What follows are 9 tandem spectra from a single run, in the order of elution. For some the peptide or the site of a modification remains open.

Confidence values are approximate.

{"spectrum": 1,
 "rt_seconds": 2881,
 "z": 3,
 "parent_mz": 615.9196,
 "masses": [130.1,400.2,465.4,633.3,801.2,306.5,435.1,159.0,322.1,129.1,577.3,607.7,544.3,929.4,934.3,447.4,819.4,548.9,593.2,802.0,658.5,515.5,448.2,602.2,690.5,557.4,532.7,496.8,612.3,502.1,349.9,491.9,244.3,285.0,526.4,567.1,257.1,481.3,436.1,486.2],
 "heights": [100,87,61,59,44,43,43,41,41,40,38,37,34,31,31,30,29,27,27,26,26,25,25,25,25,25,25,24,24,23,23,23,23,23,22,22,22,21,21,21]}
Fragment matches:
m/z 435.1: y4
m/z 285.0: b2
m/z 400.2: b3
m/z 612.3: b5
m/z 306.5: b5++
m/z 929.4: b8
m/z 465.4: b8++
m/z 819.4: y7-H3PO4
m/z 593.2: b10-H3PO4++
m/z 801.2: b14-H3PO4++
m/z 257.1: a2
m/z 129.1: a1 or y1-H2O
m/z 159.0: imm W
Best match: RKDPDSDDWS(ph)ESNSK (prob. 0.55); or RKDPDSDDWSESNS(ph)K (prob. 0.25); or RKDPDSDDWSES(ph)NSK (prob. 0.20)
Localization is not certain.
From protein: Inner nuclear membrane protein SRC1 (SRC1, Q03707)

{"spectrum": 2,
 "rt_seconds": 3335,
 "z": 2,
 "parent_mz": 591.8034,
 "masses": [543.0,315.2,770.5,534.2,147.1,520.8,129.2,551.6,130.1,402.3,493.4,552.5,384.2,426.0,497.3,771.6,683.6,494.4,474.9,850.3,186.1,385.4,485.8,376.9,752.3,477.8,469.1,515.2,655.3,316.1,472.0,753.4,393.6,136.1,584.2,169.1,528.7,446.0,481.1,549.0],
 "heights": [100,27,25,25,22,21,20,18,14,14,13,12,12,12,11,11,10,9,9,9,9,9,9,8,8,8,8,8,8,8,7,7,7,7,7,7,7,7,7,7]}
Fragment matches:
m/z 147.1: y1
m/z 315.2: y3
m/z 402.3: y4
m/z 384.2: b4-H3PO4
m/z 497.3: b5-H3PO4
m/z 584.2: b6-H3PO4
m/z 850.3: b8-H2O
m/z 129.2: a1 or y1-H2O
m/z 770.5: b8-H3PO4 or y8-H2O
m/z 543.0: parent-H3PO4++
Best match: RS(ph)ASISVSPAK (prob. 0.70); or RSASISVS(ph)PAK (prob. 0.15); or RSASIS(ph)VSPAK (prob. 0.10)
Localization is not certain.
From protein: DNA replication ATP-dependent helicase/nuclease DNA2 (DNA2, P38859)

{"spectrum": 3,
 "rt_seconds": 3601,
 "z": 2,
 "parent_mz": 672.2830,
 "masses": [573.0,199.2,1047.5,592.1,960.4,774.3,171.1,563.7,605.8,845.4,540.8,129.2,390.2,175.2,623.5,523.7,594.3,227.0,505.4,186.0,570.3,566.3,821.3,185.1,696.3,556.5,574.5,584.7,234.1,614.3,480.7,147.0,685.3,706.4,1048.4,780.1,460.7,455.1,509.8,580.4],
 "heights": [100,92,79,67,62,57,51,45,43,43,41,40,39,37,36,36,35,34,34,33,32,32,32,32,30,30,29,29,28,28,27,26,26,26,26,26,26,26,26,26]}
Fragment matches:
m/z 175.2: y1
m/z 390.2: y3
m/z 505.4: y4
m/z 592.1: y5
m/z 199.2: b2
m/z 774.3: y7-H3PO4
m/z 845.4: y8-H3PO4
m/z 960.4: y9-H3PO4
m/z 480.7: y9-H3PO4++
m/z 1047.5: y10-H3PO4
m/z 171.1: a2
m/z 623.5: parent-H3PO4++
m/z 1048.4: y10-H3PO4 isotope
Best match: TPSDAS(ph)ISDQSR (prob. 0.85); or TPSDASIS(ph)DQSR (prob. 0.10)
Localization is not certain.
Calculated monoisotopic mass: 1342.5402 Da | From protein: Kelch repeat-containing protein 1 (KEL1, P38853)

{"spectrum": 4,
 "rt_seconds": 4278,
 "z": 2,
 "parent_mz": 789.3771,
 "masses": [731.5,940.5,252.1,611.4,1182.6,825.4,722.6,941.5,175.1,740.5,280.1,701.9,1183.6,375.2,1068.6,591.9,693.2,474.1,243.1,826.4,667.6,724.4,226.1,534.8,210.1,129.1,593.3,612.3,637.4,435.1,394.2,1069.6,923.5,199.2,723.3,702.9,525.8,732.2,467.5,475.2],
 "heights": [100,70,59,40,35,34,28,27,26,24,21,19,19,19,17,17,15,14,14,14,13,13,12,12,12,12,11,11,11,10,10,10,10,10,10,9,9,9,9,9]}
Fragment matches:
m/z 175.1: y1
m/z 375.2: y3
m/z 474.1: y4
m/z 611.4: y5
m/z 724.4: y6
m/z 825.4: y7
m/z 940.5: y8
m/z 1068.6: y9
m/z 534.8: y9++
m/z 1182.6: y10
m/z 591.9: y10++
m/z 210.1: b1
m/z 593.3: y5-H2O
m/z 923.5: y8-NH3
m/z 525.8: y9-H2O++
m/z 740.5: parent-H3PO4++
m/z 612.3: y5 isotope
m/z 826.4: y7 isotope
m/z 941.5: y8 isotope
m/z 1069.6: y9 isotope
m/z 1183.6: y10 isotope
Best match: (ac)-S(ph)SVNKDTIHVAER (prob. 0.75); or (ac)-SS(ph)VNKDTIHVAER (prob. 0.25)
Localization is not certain.
From protein: Inorganic phosphate transporter PHO84 (PHO84, P25297)

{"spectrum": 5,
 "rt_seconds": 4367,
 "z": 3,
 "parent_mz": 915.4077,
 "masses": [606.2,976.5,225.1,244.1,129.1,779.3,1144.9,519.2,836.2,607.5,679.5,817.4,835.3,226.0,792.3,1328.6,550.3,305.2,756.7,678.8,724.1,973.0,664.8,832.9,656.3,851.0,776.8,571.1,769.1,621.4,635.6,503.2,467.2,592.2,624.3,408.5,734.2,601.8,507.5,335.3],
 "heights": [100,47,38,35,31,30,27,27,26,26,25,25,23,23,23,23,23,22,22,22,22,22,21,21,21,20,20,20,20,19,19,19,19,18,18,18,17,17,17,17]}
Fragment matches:
m/z 244.1: y2
m/z 592.2: y6
m/z 679.5: y7
m/z 792.3: y8
m/z 976.5: y10
m/z 225.1: b2
m/z 624.3: b6
m/z 129.1: y1-H2O
m/z 656.3: y13-H2O++
m/z 1328.6: y14-H3PO4
m/z 519.2: b5-H2O
m/z 606.2: b6-H2O
m/z 836.2: b16-H3PO4++
Best match: HSQLASTSHTTS(ph)PSVS(ph)PSISSSSSPK (prob. 0.30); or HSQLASTS(ph)HTTSPSVS(ph)PSISSSSSPK (prob. 0.15); or HSQLAST(ph)SHTTSPSVS(ph)PSISSSSSPK (prob. 0.10); or HSQLASTSHT(ph)TSPSVS(ph)PSISSSSSPK (prob. 0.05); or other (prob. 0.40)
Localization is not certain.

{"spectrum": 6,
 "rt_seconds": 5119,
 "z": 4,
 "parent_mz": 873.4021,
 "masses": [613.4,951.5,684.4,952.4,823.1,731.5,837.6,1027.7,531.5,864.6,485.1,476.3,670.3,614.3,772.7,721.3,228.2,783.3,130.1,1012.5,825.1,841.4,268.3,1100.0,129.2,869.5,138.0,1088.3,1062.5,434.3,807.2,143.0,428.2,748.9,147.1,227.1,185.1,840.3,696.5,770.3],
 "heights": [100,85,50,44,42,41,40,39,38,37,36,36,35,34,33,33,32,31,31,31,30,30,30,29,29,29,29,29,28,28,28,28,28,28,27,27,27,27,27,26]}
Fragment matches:
m/z 147.1: y1
m/z 613.4: y6
m/z 684.4: y7
m/z 783.3: y8
m/z 951.5: y10
m/z 476.3: y10++
m/z 434.3: b4
m/z 770.3: b13++
m/z 129.2: y1-H2O
m/z 721.3: b13-H3PO4++
m/z 696.5: b19-H3PO4+++
m/z 614.3: y6 isotope
m/z 952.4: y10 isotope
Best match: AM(ox)NTPEGKNES(ph)FHDNLSESQVQPAVAPPNTGK (prob. 0.40); or AM(ox)NTPEGKNESFHDNLS(ph)ESQVQPAVAPPNTGK (prob. 0.20); or AM(ox)NTPEGKNESFHDNLSES(ph)QVQPAVAPPNTGK (prob. 0.20); or AM(ox)NT(ph)PEGKNESFHDNLSESQVQPAVAPPNTGK (prob. 0.10)
Localization is not certain.
From protein: Low-affinity glucose transporter HXT1 (HXT1, P32465)

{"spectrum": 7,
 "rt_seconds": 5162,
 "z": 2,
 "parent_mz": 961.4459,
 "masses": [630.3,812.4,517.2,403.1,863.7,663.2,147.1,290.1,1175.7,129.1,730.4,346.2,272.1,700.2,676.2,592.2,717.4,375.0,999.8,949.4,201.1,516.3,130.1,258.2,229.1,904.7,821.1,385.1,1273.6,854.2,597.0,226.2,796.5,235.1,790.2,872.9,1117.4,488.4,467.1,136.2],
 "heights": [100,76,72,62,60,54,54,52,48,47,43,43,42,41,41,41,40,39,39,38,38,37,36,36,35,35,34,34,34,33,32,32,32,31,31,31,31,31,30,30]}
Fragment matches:
m/z 147.1: y1
m/z 346.2: y3
m/z 517.2: y5
m/z 630.3: y6
m/z 201.1: b2
m/z 403.1: b4
m/z 516.3: b5
m/z 129.1: y1-H2O
m/z 385.1: b4-H2O
Best match: ISSDLS(ph)S(ph)NKTVLGNAQK (prob. 0.30); or ISSDLSS(ph)NKT(ph)VLGNAQK (prob. 0.30); or ISSDLS(ph)SNKT(ph)VLGNAQK (prob. 0.20); or other (prob. 0.20)
Localization is not certain.
From protein: Bud site selection protein 3 (BUD3, P25558)

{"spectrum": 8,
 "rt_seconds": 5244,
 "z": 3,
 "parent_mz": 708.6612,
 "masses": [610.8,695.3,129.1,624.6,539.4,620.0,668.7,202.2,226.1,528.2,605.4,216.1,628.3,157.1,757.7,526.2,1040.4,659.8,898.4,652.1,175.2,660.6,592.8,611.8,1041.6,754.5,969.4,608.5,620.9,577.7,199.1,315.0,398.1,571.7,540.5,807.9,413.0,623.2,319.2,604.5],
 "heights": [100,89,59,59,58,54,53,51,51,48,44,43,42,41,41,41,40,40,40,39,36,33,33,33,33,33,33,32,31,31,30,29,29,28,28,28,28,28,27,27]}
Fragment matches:
m/z 175.2: y1
m/z 628.3: y5
m/z 898.4: y8
m/z 969.4: y9
m/z 1040.4: y10
m/z 577.7: y11++
m/z 202.2: b2
m/z 157.1: y1-H2O
m/z 398.1: b4-H3PO4
m/z 623.2: b6-H3PO4
m/z 315.0: y5++ or b3
m/z 1041.6: y10 isotope
Best match: NSLT(ph)PQYSIAAGNVNSHDR (prob. 0.70); or NSLTPQYS(ph)IAAGNVNSHDR (prob. 0.25)
Localization is not certain.
From protein: ATF/CREB activator 2 (CST6, P40535)

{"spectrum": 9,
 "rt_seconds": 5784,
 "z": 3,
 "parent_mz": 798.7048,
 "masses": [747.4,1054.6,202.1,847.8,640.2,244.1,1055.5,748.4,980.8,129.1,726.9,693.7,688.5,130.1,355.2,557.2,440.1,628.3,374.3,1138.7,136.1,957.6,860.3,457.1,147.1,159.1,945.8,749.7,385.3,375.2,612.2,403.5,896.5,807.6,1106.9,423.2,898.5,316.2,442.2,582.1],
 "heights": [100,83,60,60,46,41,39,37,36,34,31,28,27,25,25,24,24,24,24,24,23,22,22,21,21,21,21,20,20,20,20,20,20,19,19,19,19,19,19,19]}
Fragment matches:
m/z 147.1: y1
m/z 244.1: y2
m/z 747.4: y7
m/z 374.3: y7++
m/z 957.6: y9
m/z 1054.6: y10
m/z 847.8: y16++
m/z 896.5: y17++
m/z 693.7: y19+++
m/z 202.1: b2
m/z 316.2: b3
m/z 129.1: y1-H2O
m/z 159.1: imm W
m/z 748.4: y7 isotope
m/z 1055.5: y10 isotope
Best match: SNNWTPGEASDT(ph)PPLPPHATPK (prob. 0.60); or SNNWTPGEAS(ph)DTPPLPPHATPK (prob. 0.25); or SNNWT(ph)PGEASDTPPLPPHATPK (prob. 0.05)
Localization is not certain.
From protein: Suppressor of yeast profilin deletion (SYP1, P25623)

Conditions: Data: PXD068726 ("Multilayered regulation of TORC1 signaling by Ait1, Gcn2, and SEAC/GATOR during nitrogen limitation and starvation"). Sample source (organism): Saccharomyces cerevisiae. Cleaved with trypsin. Instrument for these spectra: Orbitrap Fusion Lumos. Low-resolution MS/MS; allow 0.5 m/z on fragment masses.